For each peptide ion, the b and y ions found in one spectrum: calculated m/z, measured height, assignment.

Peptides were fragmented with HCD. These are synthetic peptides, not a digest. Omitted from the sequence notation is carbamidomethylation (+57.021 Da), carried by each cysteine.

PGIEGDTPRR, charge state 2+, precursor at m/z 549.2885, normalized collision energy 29
(155.081 330) [b(2)],(175.119 549) [y(1)],(268.166 80) [b(3)],(331.220 40) [y(2)],(351.188 200) [y(6)^2+]
(397.208 290) [b(4)],(428.273 40) [y(3)],(472.251 140) [y(8)^2+],(500.762 170) [y(9)^2+],(529.320 999) [y(4)]
(569.257 919) [b(6)],(701.369 270) [y(6)],(830.411 80) [y(7)],(923.458 210) [b(9)]

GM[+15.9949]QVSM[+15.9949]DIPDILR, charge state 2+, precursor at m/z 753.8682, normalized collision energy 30
(175.119 90) [y(1)],(205.064 190) [b(2)],(288.203 100) [y(2)],(333.123 490) [b(3)],(401.287 150) [y(3)]
(432.191 210) [b(4)],(516.314 30) [y(4)],(519.223 20) [b(5)],(538.276 30) [y(9)^2+],(613.367 999) [y(5)]
(651.840 50) [y(11)^2+],(666.259 10) [b(6)],(726.451 230) [y(6)],(781.286 30) [b(7)],(841.478 190) [y(7)]
(894.370 60) [b(8)],(988.513 140) [y(8)],(1075.545 849) [y(9)],(1174.614 190) [y(10)],(1302.672 70) [y(11)]

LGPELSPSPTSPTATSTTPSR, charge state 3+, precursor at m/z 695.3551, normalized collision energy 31
(171.113 390) [b(2)],(175.119 180) [y(1)],(359.204 390) [y(3)],(397.208 420) [b(4)],(460.251 190) [y(4)]
(509.762 420) [y(10)^2+],(510.292 390) [b(5)],(553.278 50) [y(11)^2+],(561.299 450) [y(5)],(597.324 310) [b(6)]
(648.331 739) [y(6)],(652.328 120) [y(13)^2+],(695.844 669) [y(14)^2+],(744.370 110) [y(15)^2+],(749.379 999) [y(7)]
(781.409 310) [b(8)],(820.416 619) [y(8)],(921.464 330) [y(9)],(979.509 120) [b(10)],(1018.516 849) [y(10)]
(1066.542 240) [b(11)],(1105.548 120) [y(11)],(1206.596 50) [y(12)],(1303.649 50) [y(13)]

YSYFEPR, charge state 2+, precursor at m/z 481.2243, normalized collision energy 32
(175.119 110) [y(1)],(251.103 230) [b(2)],(272.172 589) [y(2)],(274.645 10) [y(4)^2+],(356.177 30) [y(5)^2+]
(401.214 250) [y(3)],(548.283 849) [y(4)],(711.346 999) [y(5)],(798.378 889) [y(6)]

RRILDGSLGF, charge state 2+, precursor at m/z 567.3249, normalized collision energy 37
(166.086 271) [y(1)],(223.108 271) [y(2)],(313.210 29) [b(2)],(327.706 999) [b(5)^2+],(336.192 29) [y(3)]
(356.217 57) [b(6)^2+],(399.733 214) [b(7)^2+],(456.275 86) [b(8)^2+],(484.785 157) [b(9)^2+],(539.378 29) [b(4)]
(654.405 57) [b(5)],(711.426 29) [b(6)],(798.458 29) [b(7)],(968.564 14) [b(9)]

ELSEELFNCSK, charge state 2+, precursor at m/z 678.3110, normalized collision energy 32
(147.113 60) [y(1)],(234.145 150) [y(2)],(243.134 300) [b(2)],(328.147 10) [y(5)^2+],(330.166 50) [b(3)]
(384.689 20) [y(6)^2+],(394.175 410) [y(3)],(459.209 120) [b(4)],(508.218 699) [y(4)],(588.251 60) [b(5)]
(655.287 999) [y(5)],(701.335 10) [b(6)],(768.371 749) [y(6)],(897.413 589) [y(7)],(1026.456 220) [y(8)]
(1113.488 829) [y(9)],(1226.572 20) [y(10)]